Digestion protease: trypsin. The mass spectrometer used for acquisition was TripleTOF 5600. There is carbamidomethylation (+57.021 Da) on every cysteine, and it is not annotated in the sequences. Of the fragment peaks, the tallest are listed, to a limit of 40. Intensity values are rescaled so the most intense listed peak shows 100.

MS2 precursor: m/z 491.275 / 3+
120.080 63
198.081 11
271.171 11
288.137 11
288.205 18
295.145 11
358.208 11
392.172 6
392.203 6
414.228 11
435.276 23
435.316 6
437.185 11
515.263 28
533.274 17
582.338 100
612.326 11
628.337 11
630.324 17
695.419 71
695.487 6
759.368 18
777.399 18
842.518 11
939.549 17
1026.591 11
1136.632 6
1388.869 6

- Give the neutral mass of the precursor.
  Neutral mass = 3 × (m/z − 1.00728) = 1470.803 Da.

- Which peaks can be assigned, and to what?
  120.080 (F immonium), 271.171 (y2-NH3), 288.205 (y2), 295.145 (int. FF), 435.276 (y3), 515.263 (b5-H2O), 533.274 (b5), 582.338 (y4), 612.326 (b6-H2O), 630.324 (b6), 695.419 (y5), 759.368 (b7-H2O), 777.399 (b7), 939.549 (y7), 1026.591 (y8), 1136.632 (y9-H2O)

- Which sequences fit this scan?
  {"FAVQSPFLFFIR": "very high, 99%"}

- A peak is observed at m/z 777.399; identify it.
  At m/z 777.399 the ion is b7, which denotes the first 7 residues (FAVQSPF), charge 1+.

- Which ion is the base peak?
  Ion y4 is the peak at m/z 582.338: the last 4 residues (FFIR), charge 1+.